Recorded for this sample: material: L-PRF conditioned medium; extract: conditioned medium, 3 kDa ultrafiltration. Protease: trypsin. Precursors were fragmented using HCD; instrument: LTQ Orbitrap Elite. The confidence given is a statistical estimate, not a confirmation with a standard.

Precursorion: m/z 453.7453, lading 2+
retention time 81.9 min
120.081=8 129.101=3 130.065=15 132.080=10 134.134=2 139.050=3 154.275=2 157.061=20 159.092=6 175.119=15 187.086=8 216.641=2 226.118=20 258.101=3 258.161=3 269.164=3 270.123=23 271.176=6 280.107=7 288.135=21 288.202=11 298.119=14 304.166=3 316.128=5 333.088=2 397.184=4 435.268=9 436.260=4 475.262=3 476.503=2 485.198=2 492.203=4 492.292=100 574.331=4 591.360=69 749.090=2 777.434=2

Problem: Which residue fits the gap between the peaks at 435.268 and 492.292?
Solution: The observed gap, 57.024, agrees with the residue mass of glycine (G), 57.021.

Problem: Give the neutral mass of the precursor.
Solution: Multiplying (m/z − 1.00728) by 2 gives a neutral mass of 905.476 Da.

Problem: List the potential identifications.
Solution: {"EWVGFIR": 0.99}

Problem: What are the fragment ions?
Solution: [(175.119, "y1+ +R"), (288.202, "y2+ +I"), (435.268, "y3+ +F"), (492.292, "y4+ +G"), (591.360, "y5+ +V"), (777.434, "y6+ +W"), (316.128, "b2+ +EW"), (271.176, "y2-NH3+"), (475.262, "y4-NH3+"), (574.331, "y5-NH3+"), (298.119, "b2-H2O+"), (397.184, "b3-H2O+"), (288.135, "a2+"), (304.166, "VGF internal"), (120.081, "Imm-F"), (159.092, "Imm-W")]